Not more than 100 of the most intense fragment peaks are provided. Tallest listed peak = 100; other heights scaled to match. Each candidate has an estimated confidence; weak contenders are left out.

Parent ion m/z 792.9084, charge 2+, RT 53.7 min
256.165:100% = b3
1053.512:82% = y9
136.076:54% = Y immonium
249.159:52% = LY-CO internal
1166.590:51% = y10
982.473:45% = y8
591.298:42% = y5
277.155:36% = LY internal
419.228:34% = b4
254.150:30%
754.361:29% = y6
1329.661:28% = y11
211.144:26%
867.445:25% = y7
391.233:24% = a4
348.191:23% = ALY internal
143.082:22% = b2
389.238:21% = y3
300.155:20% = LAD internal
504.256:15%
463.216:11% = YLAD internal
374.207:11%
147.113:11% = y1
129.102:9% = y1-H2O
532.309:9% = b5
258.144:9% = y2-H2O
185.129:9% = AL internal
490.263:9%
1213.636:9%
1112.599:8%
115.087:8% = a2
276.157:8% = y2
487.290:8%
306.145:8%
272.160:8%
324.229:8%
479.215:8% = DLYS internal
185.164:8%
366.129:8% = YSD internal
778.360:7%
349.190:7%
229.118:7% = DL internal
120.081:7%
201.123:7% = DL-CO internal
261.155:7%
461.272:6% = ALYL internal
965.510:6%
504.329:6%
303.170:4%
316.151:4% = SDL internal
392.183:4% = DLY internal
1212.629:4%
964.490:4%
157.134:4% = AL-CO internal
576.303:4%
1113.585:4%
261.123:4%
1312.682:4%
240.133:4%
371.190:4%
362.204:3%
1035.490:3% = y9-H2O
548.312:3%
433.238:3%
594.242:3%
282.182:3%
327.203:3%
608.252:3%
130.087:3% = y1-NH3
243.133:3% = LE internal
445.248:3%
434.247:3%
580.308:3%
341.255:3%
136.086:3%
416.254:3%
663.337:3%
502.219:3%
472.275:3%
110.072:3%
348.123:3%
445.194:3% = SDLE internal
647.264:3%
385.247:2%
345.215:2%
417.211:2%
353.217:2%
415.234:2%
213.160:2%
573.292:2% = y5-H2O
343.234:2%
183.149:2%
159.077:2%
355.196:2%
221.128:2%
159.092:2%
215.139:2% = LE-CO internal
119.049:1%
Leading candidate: AALYLADLYSDLEK
ID confidence: firm, 99%
Modified residues: none
Chemical formula: C73H113N15O24
Calculated mass: 1583.8083 Da
Mass error: -3.8 ppm
Bonds covered: 11 of 13
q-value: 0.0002
Neutral mass: 1583.802 Da
Likely also present: GTLVTFGDVLFATNK (2+), giving b2 159.077, y2 261.155, b3 272.160, y3 362.204, y4 433.238, b5 472.275, y5 580.308, y11 1212.629

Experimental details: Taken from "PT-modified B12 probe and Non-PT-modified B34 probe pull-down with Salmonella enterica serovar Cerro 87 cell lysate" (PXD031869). Biological source: Salmonella enterica subsp. enterica serovar Cerro. Experimental condition: strain: Cerro 87; material: cell lysate pull-down; medium: LB; treatment: PT-modified DNA probe B12 pull-down. Enzyme: trypsin. Acquisition was done on Q Exactive.